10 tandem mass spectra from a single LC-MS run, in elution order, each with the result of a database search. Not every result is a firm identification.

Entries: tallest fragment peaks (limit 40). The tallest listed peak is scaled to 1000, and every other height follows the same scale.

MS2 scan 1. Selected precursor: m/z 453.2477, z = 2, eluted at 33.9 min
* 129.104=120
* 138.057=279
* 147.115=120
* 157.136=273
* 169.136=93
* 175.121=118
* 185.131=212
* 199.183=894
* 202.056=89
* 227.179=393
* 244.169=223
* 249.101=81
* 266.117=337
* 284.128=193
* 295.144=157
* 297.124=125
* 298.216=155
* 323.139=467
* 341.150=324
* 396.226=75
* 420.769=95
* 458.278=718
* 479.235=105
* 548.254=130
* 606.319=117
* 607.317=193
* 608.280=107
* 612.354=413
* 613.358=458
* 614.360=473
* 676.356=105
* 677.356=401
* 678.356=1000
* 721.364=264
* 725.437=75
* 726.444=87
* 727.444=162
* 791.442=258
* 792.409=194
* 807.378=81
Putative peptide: LALEC[Carbamidomethyl]ATK (prob. 60%); alternatively IALEC[Carbamidomethyl]ATK (prob. 30%)
I/L variants: identical fragment masses.
Identified fragments, assuming the first: {"a2": 157.14, "y6": 721.36, "b2": 185.13, "y7": 792.41, "b3": 298.22, "y1-H2O": 129.10, "y1": 147.12, "y5": 608.28, "y4": 479.24}

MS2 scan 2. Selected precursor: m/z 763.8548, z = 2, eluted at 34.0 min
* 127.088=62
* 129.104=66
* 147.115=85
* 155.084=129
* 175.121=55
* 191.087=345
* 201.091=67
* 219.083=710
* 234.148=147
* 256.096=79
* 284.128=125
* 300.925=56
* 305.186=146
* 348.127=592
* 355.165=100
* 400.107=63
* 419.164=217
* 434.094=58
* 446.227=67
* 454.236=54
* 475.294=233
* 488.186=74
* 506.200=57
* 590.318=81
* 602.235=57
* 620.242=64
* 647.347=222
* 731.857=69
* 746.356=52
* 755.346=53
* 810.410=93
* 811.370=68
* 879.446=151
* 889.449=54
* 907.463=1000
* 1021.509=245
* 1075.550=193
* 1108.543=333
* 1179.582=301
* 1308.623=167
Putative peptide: M[Oxidation]AEASNPYGDGLASK (prob. 99%)
Calculated monoisotopic mass: 1525.6719 Da; Bonds covered: 12 of 14; Organism: Carnobacterium maltaromaticum
Identified fragments: {"y9": 907.46, "b2": 219.08, "b3": 348.13, "a2": 191.09, "y11": 1108.54, "y12": 1179.58, "y10": 1021.51, "y5": 475.29, "y7": 647.35, "b4": 419.16, "y13": 1308.62, "y2": 234.15, "y3": 305.19, "b2-CH4SO": 155.08, "b3-CH4SO": 284.13, "b4-CH4SO": 355.17, "y8": 810.41, "y1": 147.12, "y6": 590.32, "b5-H2O": 488.19, "p-CH4SO 2+": 731.86, "AE internal": 201.09, "y1-H2O": 129.10, "b6": 620.24, "b5": 506.20, "b6-H2O": 602.24, "y9 2+": 454.24, "y9-H2O": 889.45, "p-NH3 2+": 755.35}

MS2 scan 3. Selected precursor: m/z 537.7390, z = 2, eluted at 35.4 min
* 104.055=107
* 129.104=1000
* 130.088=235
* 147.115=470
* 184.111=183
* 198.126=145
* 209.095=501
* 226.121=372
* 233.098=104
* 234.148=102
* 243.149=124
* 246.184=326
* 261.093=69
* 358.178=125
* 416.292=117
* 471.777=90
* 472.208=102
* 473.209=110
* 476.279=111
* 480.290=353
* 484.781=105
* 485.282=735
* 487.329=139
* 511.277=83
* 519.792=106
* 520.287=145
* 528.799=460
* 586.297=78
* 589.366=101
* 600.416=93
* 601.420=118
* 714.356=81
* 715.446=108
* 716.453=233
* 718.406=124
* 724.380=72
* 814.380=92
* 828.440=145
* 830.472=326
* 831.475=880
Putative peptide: MEFNDYQK (prob. 90%)
Calculated monoisotopic mass: 1073.4488 Da; Bonds covered: 3 of 7; Organism: Carnobacterium maltaromaticum
Identified fragments: {"y1": 147.12, "y1-NH3": 130.09, "imm M": 104.06, "a2": 233.10, "y7 2+": 472.21, "y6": 814.38, "b2": 261.09}

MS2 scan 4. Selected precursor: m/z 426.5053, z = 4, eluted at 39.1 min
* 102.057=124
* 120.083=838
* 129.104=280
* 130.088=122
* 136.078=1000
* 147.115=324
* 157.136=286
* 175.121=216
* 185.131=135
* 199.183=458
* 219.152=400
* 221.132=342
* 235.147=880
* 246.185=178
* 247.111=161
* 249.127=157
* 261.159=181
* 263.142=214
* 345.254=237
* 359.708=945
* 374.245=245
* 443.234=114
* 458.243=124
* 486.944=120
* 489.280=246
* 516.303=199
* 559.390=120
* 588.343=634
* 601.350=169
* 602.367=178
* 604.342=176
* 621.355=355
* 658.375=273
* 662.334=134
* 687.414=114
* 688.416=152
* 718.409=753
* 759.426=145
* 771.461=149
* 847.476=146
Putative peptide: IIARPYLGTPGNFKR (prob. 60%)
Identified fragments: {"imm Y": 136.08, "y6 2+": 359.71, "imm F": 120.08, "y6": 718.41, "a2": 199.18, "y5": 621.36, "y1": 175.12}

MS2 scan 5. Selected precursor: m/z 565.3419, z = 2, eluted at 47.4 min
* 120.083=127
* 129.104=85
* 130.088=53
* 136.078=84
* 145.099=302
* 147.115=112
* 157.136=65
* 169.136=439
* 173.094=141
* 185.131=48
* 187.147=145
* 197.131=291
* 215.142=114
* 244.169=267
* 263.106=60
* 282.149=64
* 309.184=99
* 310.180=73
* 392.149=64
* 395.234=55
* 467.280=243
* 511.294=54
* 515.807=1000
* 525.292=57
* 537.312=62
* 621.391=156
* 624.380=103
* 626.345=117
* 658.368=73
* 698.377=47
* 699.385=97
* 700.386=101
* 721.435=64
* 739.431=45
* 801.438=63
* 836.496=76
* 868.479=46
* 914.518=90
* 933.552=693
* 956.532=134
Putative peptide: VPPSLVNIYK (prob. 99%)
Calculated monoisotopic mass: 1128.6543 Da; Bonds covered: 6 of 9; Organism: Carnobacterium maltaromaticum
Identified fragments: {"y9 2+": 515.81, "y8": 933.55, "a2": 169.14, "b2": 197.13, "y8 2+": 467.28, "y1": 147.12, "PSLVNI internal": 624.38, "y1-H2O": 129.10, "imm Y": 136.08, "y7": 836.50, "y2": 310.18, "PPS internal": 282.15, "y4": 537.31, "PPSL internal": 395.23, "PSLVN internal": 511.29, "y1-NH3": 130.09}

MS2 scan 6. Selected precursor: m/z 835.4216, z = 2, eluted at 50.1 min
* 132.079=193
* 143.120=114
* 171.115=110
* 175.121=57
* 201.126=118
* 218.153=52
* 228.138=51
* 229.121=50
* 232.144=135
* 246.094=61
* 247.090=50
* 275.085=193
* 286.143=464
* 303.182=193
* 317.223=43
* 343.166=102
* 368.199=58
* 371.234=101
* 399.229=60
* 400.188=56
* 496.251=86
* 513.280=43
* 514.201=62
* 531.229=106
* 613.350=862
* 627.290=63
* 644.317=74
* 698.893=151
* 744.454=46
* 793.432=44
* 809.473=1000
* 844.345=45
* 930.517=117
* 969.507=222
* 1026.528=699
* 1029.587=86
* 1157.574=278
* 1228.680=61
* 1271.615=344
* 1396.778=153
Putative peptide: GIDINMGC[Carbamidomethyl]PVPNVAGR (prob. 99%)
Calculated monoisotopic mass: 1668.8076 Da; Bonds covered: 11 of 15; Organism: Carnobacterium maltaromaticum
Identified fragments: {"y8": 809.47, "y6": 613.35, "y10": 1026.53, "b3": 286.14, "y12": 1271.62, "y11": 1157.57, "y9": 969.51, "y3": 303.18, "y2": 232.14, "ID-CO internal": 201.13, "a2": 143.12, "b2": 171.12, "DIN internal": 343.17, "a4": 371.23, "b5-NH3": 496.25, "b6": 644.32, "b6-NH3": 627.29, "NM internal": 246.09, "b4": 399.23, "y1": 175.12, "IN internal": 228.14, "ID internal": 229.12, "b8-NH3": 844.35}
Further peaks fit a co-eluting peptide: NC[Carbamidomethyl]PAAQVADWQIVAK, 2+, precursor 835.93. Ions: y2 218.15, b2 275.09, y3 317.22, y6 744.45, y8 930.52, y9 1029.59, y11 1228.68, y13 1396.78

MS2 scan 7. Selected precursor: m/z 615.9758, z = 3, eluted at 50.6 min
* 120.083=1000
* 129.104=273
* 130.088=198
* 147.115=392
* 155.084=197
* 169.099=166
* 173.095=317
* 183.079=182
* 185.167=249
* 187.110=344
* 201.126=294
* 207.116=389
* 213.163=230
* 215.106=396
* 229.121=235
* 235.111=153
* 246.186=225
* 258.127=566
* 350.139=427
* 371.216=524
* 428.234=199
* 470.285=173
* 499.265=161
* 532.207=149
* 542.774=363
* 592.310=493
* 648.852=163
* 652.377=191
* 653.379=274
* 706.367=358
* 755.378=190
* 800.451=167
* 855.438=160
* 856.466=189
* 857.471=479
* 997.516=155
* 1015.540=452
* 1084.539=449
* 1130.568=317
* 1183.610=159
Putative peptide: EASFDIVSEINHEEVK (prob. 90%)
Calculated monoisotopic mass: 1844.8792 Da; Bonds covered: 8 of 15; Organism: Carnobacterium maltaromaticum
Identified fragments: {"imm F": 120.08, "y10 2+": 592.31, "y9": 1084.54, "SFD internal": 350.14, "y1": 147.12, "y9 2+": 542.77, "y12 2+": 706.37, "a2": 173.10, "y1-H2O": 129.10, "y2": 246.19, "y1-NH3": 130.09, "y6": 755.38, "b2-H2O": 183.08, "y11 2+": 648.85, "y10": 1183.61, "y8": 997.52, "b5-H2O": 532.21}

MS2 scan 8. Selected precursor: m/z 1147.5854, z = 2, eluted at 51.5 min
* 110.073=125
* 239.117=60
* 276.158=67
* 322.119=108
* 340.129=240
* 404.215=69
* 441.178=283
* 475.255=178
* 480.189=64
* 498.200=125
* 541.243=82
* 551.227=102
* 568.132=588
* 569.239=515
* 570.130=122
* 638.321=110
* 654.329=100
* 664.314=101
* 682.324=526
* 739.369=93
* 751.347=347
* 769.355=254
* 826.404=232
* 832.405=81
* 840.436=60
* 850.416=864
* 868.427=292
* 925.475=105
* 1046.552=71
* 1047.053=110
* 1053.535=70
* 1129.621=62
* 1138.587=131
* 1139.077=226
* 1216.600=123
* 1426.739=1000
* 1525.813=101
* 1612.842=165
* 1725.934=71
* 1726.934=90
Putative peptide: DSHTGALSVPIYQVSTYAQEK (prob. 99%)
Calculated monoisotopic mass: 2293.1226 Da; Bonds covered: 17 of 20; Organism: Carnobacterium maltaromaticum
Identified fragments: {"y12": 1426.74, "b9-H2O": 850.42, "b7": 682.32, "b6": 569.24, "b8-H2O": 751.35, "b9": 868.43, "b4": 441.18, "b8": 769.36, "b3": 340.13, "y7": 826.40, "p-NH3 2+": 1139.08, "y4": 475.26, "y14": 1612.84, "p-H2O 2+": 1138.59, "imm H": 110.07, "b5": 498.20, "y10": 1216.60, "y5": 638.32, "y19 2+ isotope": 1047.05, "b3-H2O": 322.12, "y8": 925.48, "b6-H2O": 551.23, "b7-H2O": 664.31, "y13": 1525.81, "a7": 654.33, "y6": 739.37, "y15 isotope": 1726.93, "a6": 541.24, "y15": 1725.93, "y19 2+": 1046.55, "y9": 1053.54, "y3": 404.22, "y2": 276.16, "b5-H2O": 480.19, "a9": 840.44, "HT internal": 239.12}

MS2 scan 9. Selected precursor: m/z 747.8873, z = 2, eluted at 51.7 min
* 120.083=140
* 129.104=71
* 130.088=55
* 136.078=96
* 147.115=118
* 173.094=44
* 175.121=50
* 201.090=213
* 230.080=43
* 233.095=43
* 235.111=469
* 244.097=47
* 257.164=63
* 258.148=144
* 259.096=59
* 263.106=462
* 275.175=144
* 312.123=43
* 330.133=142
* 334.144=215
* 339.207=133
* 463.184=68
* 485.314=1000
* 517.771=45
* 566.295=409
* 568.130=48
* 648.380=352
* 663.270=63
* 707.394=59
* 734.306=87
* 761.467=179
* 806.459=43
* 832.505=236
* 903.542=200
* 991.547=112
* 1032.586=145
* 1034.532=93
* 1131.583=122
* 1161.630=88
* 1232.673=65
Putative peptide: DFAEEAALYPIQK (prob. 99%)
Calculated monoisotopic mass: 1493.7402 Da; Bonds covered: 10 of 12; Organism: Carnobacterium maltaromaticum
Identified fragments: {"y4": 485.31, "a2": 235.11, "b2": 263.11, "y5": 648.38, "y7": 832.51, "b3": 334.14, "AE internal": 201.09, "y8": 903.54, "y6": 761.47, "y9": 1032.59, "y2-NH3": 258.15, "y2": 275.18, "AEE internal": 330.13, "imm F": 120.08, "PIQ internal": 339.21, "y1": 147.12, "imm Y": 136.08, "y10": 1161.63, "b7": 734.31, "y1-H2O": 129.10, "b4": 463.18, "y11": 1232.67, "b6": 663.27, "y2-H2O": 257.16, "EE internal": 259.10, "y1-NH3": 130.09, "AE-CO internal": 173.09, "AEE-H2O internal": 312.12}

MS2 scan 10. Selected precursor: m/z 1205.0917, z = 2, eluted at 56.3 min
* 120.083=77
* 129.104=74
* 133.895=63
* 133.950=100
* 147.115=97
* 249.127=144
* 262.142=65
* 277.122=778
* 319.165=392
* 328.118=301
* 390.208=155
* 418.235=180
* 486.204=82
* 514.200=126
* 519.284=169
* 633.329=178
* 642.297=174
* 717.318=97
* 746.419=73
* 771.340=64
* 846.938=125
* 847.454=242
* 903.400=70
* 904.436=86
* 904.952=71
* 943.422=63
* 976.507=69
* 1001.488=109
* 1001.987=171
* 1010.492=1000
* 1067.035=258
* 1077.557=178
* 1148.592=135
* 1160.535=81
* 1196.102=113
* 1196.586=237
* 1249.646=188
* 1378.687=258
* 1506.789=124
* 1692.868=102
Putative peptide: FEIPDDWKETATETLNTVGDK (prob. 99%)
Calculated monoisotopic mass: 2408.1384 Da; Bonds covered: 16 of 20; Organism: Carnobacterium maltaromaticum
Identified fragments: {"y18 2+": 1010.49, "b2": 277.12, "y3": 319.17, "PDD internal": 328.12, "y19 2+": 1067.04, "y13": 1378.69, "p-NH3 2+": 1196.59, "y12": 1249.65, "y4": 418.24, "y10": 1077.56, "y6": 633.33, "PDDWK internal": 642.30, "y18-NH3 2+": 1001.99, "y5": 519.28, "b3": 390.21, "a2": 249.13, "y11": 1148.59, "PDDW internal": 514.20, "y15 2+": 846.94, "y14": 1506.79, "y18-H2O 2+": 1001.49, "y15": 1692.87, "y1": 147.12, "b6": 717.32, "b9": 1160.54, "imm F": 120.08, "y1-H2O": 129.10, "y7": 746.42, "b7": 903.40, "y9": 976.51, "y2": 262.14, "PDDWKE internal": 771.34}

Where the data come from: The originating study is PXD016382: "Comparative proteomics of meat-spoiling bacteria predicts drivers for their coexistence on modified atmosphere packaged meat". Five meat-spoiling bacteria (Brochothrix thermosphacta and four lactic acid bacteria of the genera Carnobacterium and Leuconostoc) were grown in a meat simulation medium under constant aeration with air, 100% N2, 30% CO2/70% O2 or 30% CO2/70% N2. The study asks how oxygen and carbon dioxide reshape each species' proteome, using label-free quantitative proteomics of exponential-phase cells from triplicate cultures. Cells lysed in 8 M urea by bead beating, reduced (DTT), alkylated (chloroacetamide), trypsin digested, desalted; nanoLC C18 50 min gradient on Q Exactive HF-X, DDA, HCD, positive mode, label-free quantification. Sample details: material: bacterial cells; medium: meat simulation medium; time: exponential growth phase. Cleaved with trypsin. Data were collected with HCD fragmentation on Q Exactive HF-X.